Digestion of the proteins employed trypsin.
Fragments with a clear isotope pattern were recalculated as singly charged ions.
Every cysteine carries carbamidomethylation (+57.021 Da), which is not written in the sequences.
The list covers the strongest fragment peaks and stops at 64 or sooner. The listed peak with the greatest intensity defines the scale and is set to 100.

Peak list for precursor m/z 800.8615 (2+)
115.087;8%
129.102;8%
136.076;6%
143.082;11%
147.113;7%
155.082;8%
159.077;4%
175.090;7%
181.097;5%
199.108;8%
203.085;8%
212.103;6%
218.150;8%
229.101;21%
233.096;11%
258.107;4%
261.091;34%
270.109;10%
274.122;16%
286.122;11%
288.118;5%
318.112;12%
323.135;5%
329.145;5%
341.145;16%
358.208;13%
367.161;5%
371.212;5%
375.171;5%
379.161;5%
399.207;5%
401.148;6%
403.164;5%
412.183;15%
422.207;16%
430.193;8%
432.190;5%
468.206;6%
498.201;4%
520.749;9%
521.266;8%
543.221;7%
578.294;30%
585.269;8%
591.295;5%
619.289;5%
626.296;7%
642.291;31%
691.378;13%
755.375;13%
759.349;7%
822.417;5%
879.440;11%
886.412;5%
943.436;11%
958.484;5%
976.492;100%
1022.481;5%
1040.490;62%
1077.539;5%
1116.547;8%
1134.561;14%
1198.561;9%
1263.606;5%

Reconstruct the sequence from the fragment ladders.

Since the precursor at m/z 800.8615 has charge 2+, its neutral mass is 1599.708 Da.

Starting from water plus a proton (19.018), the y series reads from the C-terminus:
y1 147.113: +128.095 = K
y2 218.150: +71.037 = A
y4 422.207: +204.057 = a gap that could be G + M(+15.99)
y5 585.269: +163.062 = Y
y6 642.291: +57.022 = G
y7 755.375: +113.084 = L/I
y8 886.412: +131.037 = M
y9 943.436: +57.024 = G
y10 1040.490: +97.054 = P
y12 1198.561: +158.071 = a gap that could be A + S, or G + T
Intact peptide (MH+) less the final y ion: 402.15 = residues not identified by this step

In the b series, reading runs from the N-terminus and begins at a proton (1.007):
b2 143.082: +142.075 = a gap consistent with A + A
b3 274.122: +131.040 = M
b4 403.164: +129.042 = E

Reading, N- to C-terminus: (142.075 Da)ME(158.071 Da)PGMLGY(204.057 Da)AK (unresolved stretches are given as masses). I and L are not distinguished.

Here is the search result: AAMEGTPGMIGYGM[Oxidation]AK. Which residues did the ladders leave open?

AA weighs 142.074, for the gap of 142.075.
GT weighs 158.069, for the gap of 158.071.
GM[Oxidation] weighs 204.057, for the gap of 204.057.
The whole peptide comes to 1599.710 Da, against 1599.708 measured.

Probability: 99%
Matched peaks:
m/z 115.09: a2
m/z 129.10: y1-H2O
m/z 136.08: Imm-Y
m/z 143.08: b2
m/z 147.11: y1
m/z 218.15: y2
m/z 270.11: internal-EGT-H2O
m/z 274.12: b3
m/z 286.12: internal-PGM
m/z 288.12: internal-EGT
m/z 318.11: internal-MEG
m/z 358.21: y4-CH4SO
m/z 375.17: a4
m/z 399.21: internal-PGMI
m/z 403.16: b4
m/z 422.21: y4
m/z 520.75: y10²⁺
m/z 543.22: b6-H2O
m/z 578.29: y6-CH4SO
m/z 585.27: y5
m/z 619.29: internal-PGMIGY
m/z 642.29: y6
m/z 691.38: y7-CH4SO
m/z 755.38: y7
m/z 822.42: y8-CH4SO
m/z 879.44: y9-CH4SO
m/z 886.41: y8
m/z 943.44: y9
m/z 976.49: y10-CH4SO
m/z 1040.49: y10
m/z 1077.54: y11-CH4SO
m/z 1134.56: y12-CH4SO
m/z 1198.56: y12
m/z 1263.61: y13-CH4SO